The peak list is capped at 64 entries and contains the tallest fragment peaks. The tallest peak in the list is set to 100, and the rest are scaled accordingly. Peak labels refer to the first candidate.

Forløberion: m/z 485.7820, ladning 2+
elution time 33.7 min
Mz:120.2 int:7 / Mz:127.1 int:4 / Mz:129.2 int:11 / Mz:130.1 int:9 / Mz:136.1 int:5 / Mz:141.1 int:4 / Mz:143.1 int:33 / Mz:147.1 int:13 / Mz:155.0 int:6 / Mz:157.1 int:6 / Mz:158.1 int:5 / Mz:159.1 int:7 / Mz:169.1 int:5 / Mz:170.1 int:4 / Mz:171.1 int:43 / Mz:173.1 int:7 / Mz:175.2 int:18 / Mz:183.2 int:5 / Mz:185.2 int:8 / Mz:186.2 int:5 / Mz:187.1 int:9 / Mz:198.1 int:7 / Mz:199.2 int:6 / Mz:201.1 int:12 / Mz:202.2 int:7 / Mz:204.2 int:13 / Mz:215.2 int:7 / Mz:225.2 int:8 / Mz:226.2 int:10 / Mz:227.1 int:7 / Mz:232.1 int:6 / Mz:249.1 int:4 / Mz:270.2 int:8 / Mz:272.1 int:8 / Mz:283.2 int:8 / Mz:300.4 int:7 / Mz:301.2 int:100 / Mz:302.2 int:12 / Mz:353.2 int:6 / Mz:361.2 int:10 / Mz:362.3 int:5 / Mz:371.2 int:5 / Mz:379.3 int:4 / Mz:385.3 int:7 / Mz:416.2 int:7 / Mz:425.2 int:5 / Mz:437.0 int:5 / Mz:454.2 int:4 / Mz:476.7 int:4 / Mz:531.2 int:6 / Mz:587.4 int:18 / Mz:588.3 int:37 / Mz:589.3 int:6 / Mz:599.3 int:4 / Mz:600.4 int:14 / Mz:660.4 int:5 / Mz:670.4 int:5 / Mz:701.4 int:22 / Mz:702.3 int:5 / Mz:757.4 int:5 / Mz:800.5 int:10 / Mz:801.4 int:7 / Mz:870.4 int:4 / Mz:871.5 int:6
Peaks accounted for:
- y1 +K, 147.1
- y2 +G, 204.2
- y3 +P, 301.2
- y4 +D, 416.2
- y6 +IA, 600.4
- y7 +T, 701.4
- y8 +V, 800.5
- y9 +A, 871.5
- b2 +VA, 171.1
- b3 +V, 270.2
- b4 +T, 371.2
- b7 +IAD, 670.4
- y1-H2O, 129.2
- y2-NH3, 187.1
- y3-H2O, 283.2
- b4-H2O, 353.2
- a2, 143.1
- y7 M+1, 702.3
ID: VAVTIADPGK
ID confidence: confident
Modified residues: none
Molecular formula: C43H75N11O14
Precursor mass error: -0.1 ppm
Matched intensity: 48%
Cleavages seen: 8 of 9
Observed mass: 969.549 Da
Order not fixed by the main ion series: I5-A6

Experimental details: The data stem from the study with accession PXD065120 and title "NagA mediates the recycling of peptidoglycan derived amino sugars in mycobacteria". Taxonomy: Mycolicibacterium smegmatis. Sample details: material: whole cells; medium: Middlebrook 7H9; time: mid-exponential phase (OD600 0.8); genotype: nagA deletion mutant. Peptides were generated by digestion with trypsin. Spectra were acquired on Orbitrap Fusion. Fragments were measured at unit resolution, so match them within 0.5 m/z.